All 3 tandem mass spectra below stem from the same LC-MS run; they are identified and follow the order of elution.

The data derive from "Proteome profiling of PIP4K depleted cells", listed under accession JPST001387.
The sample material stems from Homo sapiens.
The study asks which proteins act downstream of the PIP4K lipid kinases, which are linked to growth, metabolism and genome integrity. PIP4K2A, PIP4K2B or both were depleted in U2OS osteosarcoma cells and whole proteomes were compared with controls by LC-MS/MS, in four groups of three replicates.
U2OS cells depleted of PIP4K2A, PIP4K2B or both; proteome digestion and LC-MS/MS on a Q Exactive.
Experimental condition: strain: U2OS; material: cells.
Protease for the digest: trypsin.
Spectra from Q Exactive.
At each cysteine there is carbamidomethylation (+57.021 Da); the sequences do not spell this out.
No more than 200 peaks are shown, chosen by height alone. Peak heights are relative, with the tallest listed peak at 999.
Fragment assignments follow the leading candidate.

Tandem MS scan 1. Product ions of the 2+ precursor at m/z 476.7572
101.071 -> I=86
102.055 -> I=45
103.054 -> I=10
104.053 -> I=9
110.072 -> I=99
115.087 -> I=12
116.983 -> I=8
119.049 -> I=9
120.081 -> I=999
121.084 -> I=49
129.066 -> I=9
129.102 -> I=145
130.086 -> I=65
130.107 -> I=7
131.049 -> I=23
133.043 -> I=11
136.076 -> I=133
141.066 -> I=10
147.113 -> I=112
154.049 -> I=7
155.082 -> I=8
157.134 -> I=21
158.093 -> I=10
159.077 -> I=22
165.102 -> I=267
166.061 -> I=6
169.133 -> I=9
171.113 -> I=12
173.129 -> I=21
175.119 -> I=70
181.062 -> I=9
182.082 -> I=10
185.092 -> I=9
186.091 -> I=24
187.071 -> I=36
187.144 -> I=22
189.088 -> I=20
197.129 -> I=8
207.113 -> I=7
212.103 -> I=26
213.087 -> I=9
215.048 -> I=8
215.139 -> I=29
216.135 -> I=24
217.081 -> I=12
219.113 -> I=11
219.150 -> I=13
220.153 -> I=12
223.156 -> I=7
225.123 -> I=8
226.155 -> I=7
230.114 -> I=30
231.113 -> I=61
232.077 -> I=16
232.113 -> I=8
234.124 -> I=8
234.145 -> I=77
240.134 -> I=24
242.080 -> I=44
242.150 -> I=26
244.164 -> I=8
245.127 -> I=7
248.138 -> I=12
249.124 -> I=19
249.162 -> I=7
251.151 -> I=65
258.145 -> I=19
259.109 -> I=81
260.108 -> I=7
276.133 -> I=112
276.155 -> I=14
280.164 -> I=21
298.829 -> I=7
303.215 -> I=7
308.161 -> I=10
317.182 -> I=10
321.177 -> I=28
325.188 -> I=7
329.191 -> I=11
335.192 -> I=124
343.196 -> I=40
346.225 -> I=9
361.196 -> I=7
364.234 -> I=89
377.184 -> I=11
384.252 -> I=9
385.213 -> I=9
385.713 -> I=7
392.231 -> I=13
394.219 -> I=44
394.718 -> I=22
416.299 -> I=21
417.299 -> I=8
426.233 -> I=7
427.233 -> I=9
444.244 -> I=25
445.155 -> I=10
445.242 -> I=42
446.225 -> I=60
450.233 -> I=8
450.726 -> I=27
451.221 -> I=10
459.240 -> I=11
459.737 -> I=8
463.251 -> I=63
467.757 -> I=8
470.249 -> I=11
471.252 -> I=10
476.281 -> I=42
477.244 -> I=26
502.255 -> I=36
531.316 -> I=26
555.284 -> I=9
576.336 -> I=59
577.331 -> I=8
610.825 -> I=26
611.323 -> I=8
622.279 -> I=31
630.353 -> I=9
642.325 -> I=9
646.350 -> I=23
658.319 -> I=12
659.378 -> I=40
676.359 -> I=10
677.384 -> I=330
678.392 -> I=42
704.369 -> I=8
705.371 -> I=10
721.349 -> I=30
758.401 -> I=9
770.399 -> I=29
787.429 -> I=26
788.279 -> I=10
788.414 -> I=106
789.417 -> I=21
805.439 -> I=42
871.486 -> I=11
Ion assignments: 120.081 is Imm-F, 677.384 is y6, 129.102 is y1-H2O, 335.192 is y3, 276.133 is b2, 147.113 is y1, 788.414 is y7-NH3, 101.071 is Imm-Q, 259.109 is b2-NH3, 234.145 is y2, 130.086 is y1-NH3, 463.251 is y4, 446.225 is y4-NH3, 576.336 is y5, 121.084 is Imm-F 13C, 394.219 is y7-H2O++, 805.439 is y7, 445.242 is y4-H2O, 678.392 is y6 13C, 659.378 is y6-H2O, 343.196 is internal-QTL, 230.114 is internal-QT, 215.139 is internal-TL, 212.103 is internal-QT-H2O, 787.429 is y7-H2O, 242.150 is internal-LQ, 444.244 is internal-TLQT, 216.135 is y2-H2O, 187.144 is internal-TL-CO, 394.718 is y7-H2O++ 13C, 789.417 is y7-NH3 13C, 189.088 is internal-TS, 248.138 is a2, 377.184 is b3, 317.182 is y3-H2O, 467.757 is p-H2O++, 197.129 is internal-TL-H2O, 130.107 is y1-H2O 13C, 325.188 is internal-QTL-H2O
Proposed peptide: FQTLQTSK (confidence 99%)
Organism: Homo sapiens; Residues whose order the peaks leave open: none

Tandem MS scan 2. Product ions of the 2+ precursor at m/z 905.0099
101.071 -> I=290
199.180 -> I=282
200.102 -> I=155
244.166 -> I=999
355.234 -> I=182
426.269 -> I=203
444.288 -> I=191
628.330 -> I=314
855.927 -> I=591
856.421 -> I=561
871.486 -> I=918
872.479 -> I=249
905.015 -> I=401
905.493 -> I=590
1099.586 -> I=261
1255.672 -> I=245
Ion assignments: 244.166 is y2, 871.486 is y8, 628.330 is internal-PSKDSL, 101.071 is Imm-Q, 199.180 is a2, 1099.586 is y10, 1255.672 is y12, 426.269 is b4, 444.288 is y4, 355.234 is b3, 200.102 is internal-QA
Proposed peptide: LLQAQGVEVPSKDSLPK (confidence 90%)
Organism: Homo sapiens; Residues whose order the peaks leave open: L1-Q3, G6-V7, E8-V9, P10-D13, S14-L15, P16-K17

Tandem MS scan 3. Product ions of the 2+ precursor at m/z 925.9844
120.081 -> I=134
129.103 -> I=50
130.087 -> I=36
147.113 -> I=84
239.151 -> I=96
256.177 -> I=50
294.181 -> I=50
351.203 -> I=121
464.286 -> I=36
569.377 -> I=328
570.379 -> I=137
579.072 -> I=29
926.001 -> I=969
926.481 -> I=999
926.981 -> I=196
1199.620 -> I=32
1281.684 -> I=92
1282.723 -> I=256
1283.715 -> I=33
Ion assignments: 120.081 is Imm-F, 351.203 is y3, 239.151 is b2-NH3, 147.113 is y1, 256.177 is b2, 129.103 is y1-H2O, 294.181 is y2, 464.286 is y4, 130.087 is y1-NH3
Proposed peptide: VRPAELEQFESTIGFK (confidence 90%)
Organism: Homo sapiens; Residues whose order the peaks leave open: V1-R2, P3-T12